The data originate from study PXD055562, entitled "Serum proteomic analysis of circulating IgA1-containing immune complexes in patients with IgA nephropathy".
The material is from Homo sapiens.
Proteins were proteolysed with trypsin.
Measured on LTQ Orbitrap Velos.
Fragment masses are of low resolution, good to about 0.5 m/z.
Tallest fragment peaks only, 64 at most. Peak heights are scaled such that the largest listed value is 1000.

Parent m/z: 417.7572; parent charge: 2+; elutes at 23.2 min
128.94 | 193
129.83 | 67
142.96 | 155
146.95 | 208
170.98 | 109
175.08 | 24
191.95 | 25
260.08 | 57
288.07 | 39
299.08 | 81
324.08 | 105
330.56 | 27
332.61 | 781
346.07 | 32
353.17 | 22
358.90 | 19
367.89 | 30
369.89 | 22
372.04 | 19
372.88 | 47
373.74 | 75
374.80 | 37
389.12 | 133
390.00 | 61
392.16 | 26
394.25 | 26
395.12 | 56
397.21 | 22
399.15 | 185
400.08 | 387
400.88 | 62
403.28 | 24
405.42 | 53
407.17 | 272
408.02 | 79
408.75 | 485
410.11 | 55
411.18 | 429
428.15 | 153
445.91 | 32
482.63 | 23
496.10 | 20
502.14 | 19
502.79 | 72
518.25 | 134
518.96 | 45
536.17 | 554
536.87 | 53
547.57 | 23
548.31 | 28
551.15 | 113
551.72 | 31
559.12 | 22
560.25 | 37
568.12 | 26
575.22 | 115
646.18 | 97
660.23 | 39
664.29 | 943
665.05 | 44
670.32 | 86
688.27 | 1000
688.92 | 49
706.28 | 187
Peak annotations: y1-H2O 128.94 | a2 142.96 | y1 146.95 | b2 170.98 | y2 260.08 | b3 299.08 | y5^2+ 332.61 | y3-H2O or y6^2+ 389.12 | y3 407.17 | y3 isotope 408.02 | parent-H2O^2+ 408.75 | b4-H2O 410.11 | b4 428.15 | y4-H2O 518.25 | y4 536.17 | b5 575.22 | y5-H2O 646.18 | y5 664.29 | b6-H2O 670.32 | b6 688.27
Putative peptide: GLKEFLK (confidence 0.99)
Modifications: none | Chemical formula: C40H67N9O10 | Mass error: -1.5 ppm | Intensity explained: 67% | Protein: Apolipoprotein B-100 (APOB, P04114) | Protein positions: 3157-3163 | Taxon: Homo sapiens | Neutral mass: 833.500 Da | Peptide ends: one end was not made by the enzyme